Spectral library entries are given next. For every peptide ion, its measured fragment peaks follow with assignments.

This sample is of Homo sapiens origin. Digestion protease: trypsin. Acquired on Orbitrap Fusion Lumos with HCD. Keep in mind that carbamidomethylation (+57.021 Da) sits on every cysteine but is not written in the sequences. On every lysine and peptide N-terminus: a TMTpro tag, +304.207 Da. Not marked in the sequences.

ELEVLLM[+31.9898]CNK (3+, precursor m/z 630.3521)
110.0712 0.03, 120.0807 0.02, 125.0707 0.02, 178.4057 0.41, 178.4124 0.16
180.1016 0.13, 199.1801 0.02 LL-CO internal, 217.0638 0.07, 227.1749 0.02 LL internal, 230.1697 0.03
233.1799 0.02, 261.1266 0.04, 266.1498 0.02, 305.2140 0.10 tag ion, 323.2250 0.02
330.1479 0.04, 338.6958 0.05, 370.2205 0.02, 382.7002 0.03, 388.2295 0.06
388.2878 0.10, 391.2137 0.05, 415.7564 0.02, 434.2572 0.08 b1, 440.9241 0.04
444.7718 0.04, 447.7558 0.02, 451.3201 0.27 y1, 478.9536 0.02, 485.7974 0.03
503.3507 0.02, 547.3415 0.12 b2, 548.3382 0.03 y2-NH3, 554.3245 0.02, 565.3632 0.19 y2
574.3886 0.03, 579.3782 0.02, 616.3740 0.02, 617.3580 0.05, 621.3769 0.02
633.3820 0.02, 634.3845 0.59, 648.3894 0.03 a3, 675.3815 0.03, 676.3837 0.76 b3
717.4215 0.14, 723.3775 0.03, 726.4469 0.03, 741.3873 0.02, 747.4577 0.06 a4
757.4426 0.02 b4-H2O, 774.4510 0.05, 775.4521 1.00 b4, 781.4202 0.19, 830.3923 0.02
830.5054 0.05, 860.5410 0.04 a5, 870.5248 0.02 b5-H2O, 887.5359 0.02, 888.5359 0.67 b5
894.5034 0.06, 903.5104 0.06, 1001.6205 0.10 b6, 1821.6356 0.02
Chance of being right: 90%

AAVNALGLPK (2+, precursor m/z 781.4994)
178.4041 0.08, 178.4108 0.19, 213.0864 0.01, 230.1699 0.10, 232.1765 0.02
233.1798 0.03, 274.6897 0.01, 305.2142 0.08 tag ion, 323.2247 0.02, 348.2565 0.05 a1
356.1923 0.02 AVNA internal, 366.2222 0.02, 376.2513 0.16 b1, 387.2368 0.02, 388.2879 0.04
389.2375 0.01, 393.2516 0.01, 419.2939 0.02 a2, 447.2887 0.19 b2, 451.2743 0.01
451.3201 0.09 y1, 452.2831 0.01, 507.3106 0.01, 518.3627 0.03 a3, 546.3575 0.18 b3
547.3682 0.03, 548.3729 1.00 y2, 565.3669 0.02, 660.4005 0.16 b4, 661.4573 0.06 y3
703.4421 0.03 a5, 718.4786 0.20 y4, 731.4375 0.22 b5, 749.4065 0.08, 772.4951 0.02 precursor-H2O++
772.9880 0.06 precursor-NH3++, 816.5258 0.03 a6, 831.5623 0.09 y5, 844.5212 0.20 b6, 854.4934 0.01
884.5182 0.02 b7-NH3, 901.5431 0.36 b7, 902.6011 0.05 y6, 986.6321 0.08 a8, 997.6000 0.02 b8-NH3
1014.6267 0.34 b8, 1016.6420 0.08 y7, 1115.7109 0.03 y8, 1186.7488 0.03 y9, 1257.7867 0.02
1329.8191 0.01, 1332.8295 0.03, 1336.6696 0.01, 1337.6694 0.02, 1341.6803 0.01
1342.6908 0.02, 1383.8341 0.01, 1388.8528 0.01, 1389.8531 0.02, 1399.8668 0.03
1400.8578 0.12, 1404.8661 0.08, 1405.8704 0.08, 1406.8739 0.13
Chance of being right: 99%

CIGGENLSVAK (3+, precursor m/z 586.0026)
159.1130 0.08 SV-CO internal, 178.4091 0.09, 183.1130 0.02, 187.0715 0.07 GE internal, 187.1079 0.02 SV internal
200.1395 0.04 NL-CO internal, 226.0824 0.05 EN-H2O internal, 228.1345 0.03 NL internal, 230.1704 0.05, 244.0931 0.08 EN internal
275.6712 0.03, 280.1295 0.03, 283.1040 0.02 GEN-H2O internal, 294.1451 0.02, 297.1560 0.07
301.1146 0.05 GEN internal, 305.2149 0.05 tag ion, 318.1797 0.08, 340.1258 0.02, 346.6903 0.04
358.1361 0.04 GGEN internal, 388.2885 0.02, 391.1616 0.03, 409.1722 0.02, 411.2119 0.04
437.2509 0.02 a1, 445.7225 0.03, 450.3181 0.02, 451.3210 0.42 y1, 459.2279 0.02
465.2461 0.24 b1, 468.2332 0.03, 471.2203 0.02, 515.7699 0.02, 521.3553 0.05
522.3580 1.00 y2, 524.7753 0.21, 541.7677 0.02, 550.2808 0.02, 550.3355 0.04 a2
550.7731 0.08, 559.2856 0.02, 559.7787 0.06, 578.3301 0.32 b2, 621.4267 0.31 y3
635.3517 0.34 b3, 690.4482 0.02 y4-H2O, 692.3732 0.32 b4, 707.4561 0.02, 708.4584 0.38 y4
793.4207 0.05 a5, 820.4145 0.02, 821.4154 0.45 b5, 821.5413 0.03 y5, 838.4421 0.02
907.4633 0.05 a6, 917.4477 0.02 b6-H2O, 934.4562 0.03, 935.4578 0.62 b6, 1020.5472 0.02 a7
1048.5424 0.05 b7, 1100.5370 0.03, 1117.5626 0.18 b8-H2O, 1135.5731 0.03 b8
Chance of being right: 99%

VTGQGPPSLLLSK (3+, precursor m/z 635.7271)
178.4057 1.00, 178.4123 0.42, 178.4164 0.04, 199.1805 0.03, 199.7882 0.02
213.8874 0.01, 230.1703 0.02, 254.1499 0.03, 264.1343 0.14 PPS-H2O internal, 269.7973 0.01
282.1450 0.04 PPS internal, 305.2143 0.02 tag ion, 321.1557 0.09, 339.1662 0.03 GPPS internal, 349.2235 0.02
373.7176 0.02, 374.2199 0.07, 377.2180 0.04, 404.2834 0.06 b1, 413.7406 0.03
414.2334 0.05, 422.7466 0.11, 434.2401 0.02, 451.3205 0.20 y1, 462.7569 0.01
471.2729 0.05, 491.7869 0.03, 492.2784 0.02, 496.7780 0.08, 497.2729 0.02
500.7905 0.02, 505.3310 0.04 b2, 505.7834 0.13, 508.3131 0.02 PPSLL internal, 514.7896 0.03
537.3499 0.02, 538.3525 0.43 y2, 548.3286 0.02, 562.3251 0.05, 562.3532 0.03 b3
579.3770 0.03, 579.8740 0.03 y8++, 580.3780 0.03 y8++ M+1, 603.6572 0.01, 633.4261 0.02 y3-H2O
651.4365 0.28 y3, 662.4153 0.03 a4, 690.4109 0.27 b4, 729.4211 0.02 b5-H2O, 730.4042 0.02 b5-NH3
746.4305 0.02, 747.4324 0.55 b5, 764.5206 0.13 y4, 929.2555 0.01, 929.3198 0.02
1010.5606 0.05 b8-H2O, 1028.5686 0.04 b8, 1061.6882 0.04 y7, 1141.6542 0.03 b9, 1729.4747 0.02
1821.2745 0.02, 1821.4805 0.04, 1845.1198 0.02, 1872.6454 0.01
Chance of being right: 99%

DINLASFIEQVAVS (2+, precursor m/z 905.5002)
112.6462 0.01, 117.7444 0.01, 117.7971 0.01, 120.0808 0.09 imm(F), 124.5659 0.01
137.0409 0.01, 140.6242 0.01, 141.3290 0.01, 141.3891 0.01, 146.5247 0.01
160.1987 0.02, 162.5951 0.01, 178.4002 0.06, 178.4042 0.50, 178.4109 1.00
178.4164 0.06, 192.6074 0.01, 198.1235 0.02, 199.7897 0.02, 208.4629 0.01
219.1198 0.01, 226.1184 0.04, 228.1342 0.01, 230.1694 0.02, 240.0983 0.02
258.1085 0.03, 360.3050 0.02, 380.7303 0.05, 407.1918 0.04, 416.2484 0.07
450.7592 0.07, 459.7646 0.05, 524.2933 0.11, 589.8412 0.03, 606.8232 0.02
647.3701 0.04 b3, 751.4318 0.03, 752.1055 0.02, 760.4517 0.04 b4, 822.4658 0.03
831.4907 0.05 b5, 900.5112 0.12 b6-H2O, 918.5228 0.07 b6, 921.5315 0.03, 929.4014 0.04
1001.0573 0.02, 1047.5768 0.05 b7-H2O, 1065.5895 0.06 b7, 1127.5483 0.02, 1178.6609 0.05 b8
1307.7124 0.03 b9, 1505.4601 0.02, 1821.6061 0.07
Chance of being right: 99%

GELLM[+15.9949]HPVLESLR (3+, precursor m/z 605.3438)
110.0714 0.38 imm(H), 169.1335 0.07 PV-CO internal, 175.1189 0.07 y1, 178.4053 0.39, 178.4120 0.26
178.4161 0.02, 193.1083 0.03, 197.1283 0.04 PV internal, 217.1333 0.05, 221.1033 0.03
230.1704 0.03, 245.1285 0.06, 288.2032 0.02 y2, 305.2141 0.03 tag ion, 356.7012 0.02
358.2104 0.02 y3-NH3, 359.2283 0.03, 365.2149 0.05, 374.2202 0.02, 375.2352 0.07 y3
395.7048 0.02, 407.2455 0.07 y7++, 451.3199 0.08, 455.2782 0.05, 466.7689 0.04 y8-H2O++
469.2758 0.04, 475.7747 0.05 y8++, 487.2788 0.03, 491.2793 0.10 b2, 501.2745 0.04 b6++
504.2781 0.04 y4, 547.3159 0.06, 564.4049 0.05, 573.3499 0.03, 576.3698 0.05 a3
584.0114 0.26 precursor-CH4SO+++, 599.3373 0.02 b8++, 600.3344 0.02 y5-NH3, 617.3620 0.16 y5, 647.3692 0.02
660.4009 0.08, 689.4521 0.03 a4, 716.4315 0.12 y6, 717.4470 0.32 b4, 729.4220 0.06
747.4321 0.15, 761.5300 0.02, 762.5328 0.02, 796.4568 0.03 y7-NH3, 797.4532 0.04
800.4847 0.26 b5-CH4SO, 813.4829 1.00 y7, 819.4674 0.02, 864.4824 0.18 b5, 937.5422 0.02 b6-CH4SO
950.5419 0.15 y8, 963.5558 0.02, 991.5543 0.05, 1001.5381 0.02 b6, 1033.5781 0.08 y9-CH4SO
1049.6815 0.03, 1054.7025 0.03, 1146.6650 0.03 y10-CH4SO, 1822.0873 0.04
Chance of being right: 99%